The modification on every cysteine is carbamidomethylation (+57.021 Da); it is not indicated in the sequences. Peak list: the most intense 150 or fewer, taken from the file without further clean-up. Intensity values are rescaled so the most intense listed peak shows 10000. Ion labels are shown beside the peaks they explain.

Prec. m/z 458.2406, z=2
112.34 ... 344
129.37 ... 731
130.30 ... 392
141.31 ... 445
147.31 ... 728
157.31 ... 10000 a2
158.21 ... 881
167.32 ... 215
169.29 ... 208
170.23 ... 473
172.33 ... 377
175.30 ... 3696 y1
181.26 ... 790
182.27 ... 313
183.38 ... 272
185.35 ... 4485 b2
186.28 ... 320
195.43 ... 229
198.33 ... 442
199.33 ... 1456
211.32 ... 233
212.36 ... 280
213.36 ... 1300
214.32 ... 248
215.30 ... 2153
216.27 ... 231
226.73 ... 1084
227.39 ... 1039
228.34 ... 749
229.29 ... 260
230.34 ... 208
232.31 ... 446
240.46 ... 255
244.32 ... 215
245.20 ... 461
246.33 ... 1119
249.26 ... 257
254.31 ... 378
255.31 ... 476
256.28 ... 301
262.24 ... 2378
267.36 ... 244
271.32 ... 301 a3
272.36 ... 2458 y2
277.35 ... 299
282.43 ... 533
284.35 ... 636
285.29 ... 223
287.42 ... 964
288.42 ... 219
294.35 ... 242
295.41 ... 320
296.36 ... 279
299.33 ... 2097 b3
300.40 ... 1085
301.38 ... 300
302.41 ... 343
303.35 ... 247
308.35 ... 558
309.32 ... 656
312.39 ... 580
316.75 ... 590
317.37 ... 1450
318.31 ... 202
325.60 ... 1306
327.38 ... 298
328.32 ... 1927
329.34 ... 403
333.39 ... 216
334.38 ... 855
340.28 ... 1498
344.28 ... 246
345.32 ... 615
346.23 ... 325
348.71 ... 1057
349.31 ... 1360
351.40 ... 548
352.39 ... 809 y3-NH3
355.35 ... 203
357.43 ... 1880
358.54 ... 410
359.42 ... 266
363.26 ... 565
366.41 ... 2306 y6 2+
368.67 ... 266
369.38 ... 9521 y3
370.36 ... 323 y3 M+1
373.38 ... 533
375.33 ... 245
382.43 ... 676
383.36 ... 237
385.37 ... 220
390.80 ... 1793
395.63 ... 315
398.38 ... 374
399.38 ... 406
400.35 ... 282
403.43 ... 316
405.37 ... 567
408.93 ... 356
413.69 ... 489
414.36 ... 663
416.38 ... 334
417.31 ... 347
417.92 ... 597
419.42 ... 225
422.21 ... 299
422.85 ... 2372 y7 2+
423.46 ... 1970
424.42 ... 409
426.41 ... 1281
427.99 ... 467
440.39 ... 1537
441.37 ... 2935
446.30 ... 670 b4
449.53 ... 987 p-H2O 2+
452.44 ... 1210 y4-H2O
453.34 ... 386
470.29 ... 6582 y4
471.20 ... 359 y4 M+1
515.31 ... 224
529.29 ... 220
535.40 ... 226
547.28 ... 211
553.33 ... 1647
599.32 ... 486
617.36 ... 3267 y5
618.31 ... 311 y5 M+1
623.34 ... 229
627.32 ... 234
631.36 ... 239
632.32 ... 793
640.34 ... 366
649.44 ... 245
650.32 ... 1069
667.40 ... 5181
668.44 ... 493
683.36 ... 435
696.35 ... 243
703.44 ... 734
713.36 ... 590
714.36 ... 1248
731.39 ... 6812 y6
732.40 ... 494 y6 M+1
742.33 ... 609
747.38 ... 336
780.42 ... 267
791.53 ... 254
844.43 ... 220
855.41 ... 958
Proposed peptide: ALNM[Oxidation]TPPR [very high, 99%]
Mods: oxidation on M4
Chemical formula: C38H66N12O12S
Error: +2.5 ppm
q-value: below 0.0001
Protein match: Uncharacterized protein (SPN3US_0039, G5DED2)
Position in protein: 235-242
Species: Salmonella phage

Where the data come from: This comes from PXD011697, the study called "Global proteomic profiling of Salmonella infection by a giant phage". Taxonomy: Salmonella phage SPN3US. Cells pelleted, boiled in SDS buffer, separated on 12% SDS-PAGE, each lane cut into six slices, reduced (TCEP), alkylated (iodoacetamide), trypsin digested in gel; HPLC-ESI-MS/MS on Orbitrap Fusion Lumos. Sample conditions: material: cells; medium: M9CA medium with glucose. enzyme=trypsin. MS used: Orbitrap Fusion Lumos. Fragment tolerance: 0.5 m/z.